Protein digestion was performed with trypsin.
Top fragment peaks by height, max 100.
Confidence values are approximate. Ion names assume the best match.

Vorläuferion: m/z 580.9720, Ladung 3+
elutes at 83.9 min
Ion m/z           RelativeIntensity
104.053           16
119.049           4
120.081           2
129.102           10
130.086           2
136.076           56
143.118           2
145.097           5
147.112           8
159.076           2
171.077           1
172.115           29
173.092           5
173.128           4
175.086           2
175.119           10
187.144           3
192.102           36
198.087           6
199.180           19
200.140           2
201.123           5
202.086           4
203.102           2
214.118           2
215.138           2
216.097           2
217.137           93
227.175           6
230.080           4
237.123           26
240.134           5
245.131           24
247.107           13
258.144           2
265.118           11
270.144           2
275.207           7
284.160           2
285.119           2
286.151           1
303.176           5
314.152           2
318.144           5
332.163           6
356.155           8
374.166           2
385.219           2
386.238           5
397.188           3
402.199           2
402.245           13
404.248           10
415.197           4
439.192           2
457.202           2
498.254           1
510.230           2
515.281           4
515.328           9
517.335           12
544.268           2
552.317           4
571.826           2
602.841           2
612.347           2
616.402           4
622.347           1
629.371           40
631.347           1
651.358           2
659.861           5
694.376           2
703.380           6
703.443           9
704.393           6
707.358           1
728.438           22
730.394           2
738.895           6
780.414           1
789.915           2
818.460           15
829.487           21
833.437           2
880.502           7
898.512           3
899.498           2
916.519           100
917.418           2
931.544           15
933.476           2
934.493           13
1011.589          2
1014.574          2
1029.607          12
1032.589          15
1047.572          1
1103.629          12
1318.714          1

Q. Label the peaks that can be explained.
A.
147.112	y1
275.207	y2
404.248	y3
517.335	y4
616.402	y5
818.460	y7
931.544	y8
1032.589	y9
1103.629	y10
552.317	y10++
602.841	y11++
631.347	y12++
1318.714	y13
659.861	y13++
703.380	y14++
738.895	y15++
265.118	b2
129.102	y1-H2O
130.086	y1-NH3
386.238	y3-H2O
1014.574	y9-H2O
622.347	y12-H2O++
694.376	y14-H2O++
780.414	y16-H2O++
247.107	b2-H2O
318.144	b3-H2O
237.123	a2
198.087	internal ASG-H2O
216.097	internal ASG
136.076	immonium Y

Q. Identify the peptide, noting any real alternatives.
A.
#1 YTASGGTATLDSVIEKK: almost certain

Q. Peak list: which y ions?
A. y1, y2, y3, y4, y5, y7, y8, y9, y10, y11, y12, y13, y14 and y15.

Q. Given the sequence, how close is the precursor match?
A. Using the theoretical m/z of 580.9720, one obtains an error of 0.0 ppm.